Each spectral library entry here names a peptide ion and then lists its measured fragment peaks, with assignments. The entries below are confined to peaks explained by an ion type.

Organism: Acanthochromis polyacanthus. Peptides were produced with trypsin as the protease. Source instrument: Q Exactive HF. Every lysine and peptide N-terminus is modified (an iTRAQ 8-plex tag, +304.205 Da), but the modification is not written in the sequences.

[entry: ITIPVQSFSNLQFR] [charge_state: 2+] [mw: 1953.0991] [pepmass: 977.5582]
Ion m/z;Height;assignment
1322.684;1.00;y11
418.293;0.84;b1
519.341;0.48;b2
501.331;0.44;b2-H2O
1536.817;0.37;y13
632.424;0.30;b3
305.209;0.25;whole tag
614.415;0.20;b3-H2O
390.298;0.18;a1
175.119;0.16;y1
604.429;0.14;a3
1435.767;0.13;y12
1126.553;0.07;y9
998.504;0.07;y8
325.186;0.07;internal-PVQ
1305.662;0.06;y11-NH3
169.133;0.05;internal-PV-CO
911.468;0.04;y7
450.245;0.04;y3
764.403;0.03;y6
158.092;0.03;y1-NH3
1225.630;0.03;y10
197.129;0.03;internal-PV
322.187;0.03;y2
1109.532;0.03;y9-NH3
1304.662;0.03;y11-H2O
491.344;0.03;a2
112.087;0.02;imm. R-NH3
677.368;0.01;y5
305.162;0.01;y2-NH3
Probability: 0.99

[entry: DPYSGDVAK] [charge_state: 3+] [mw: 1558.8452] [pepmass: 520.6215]
Ion m/z;Height;assignment
420.237;1.00;b1
136.076;0.59;imm. Y
522.354;0.57;y2
451.316;0.44;y1
517.290;0.25;b2
939.433;0.24;b6
260.088;0.19;internal-SGD
680.352;0.13;b3
233.129;0.12;internal-PY-CO
145.061;0.09;internal-SG
305.211;0.09;whole tag
187.108;0.09;internal-DV-CO
621.429;0.06;y3
261.124;0.04;internal-PY
652.362;0.03;a3
880.509;0.02;y6
215.101;0.02;internal-DV
Probability: 0.99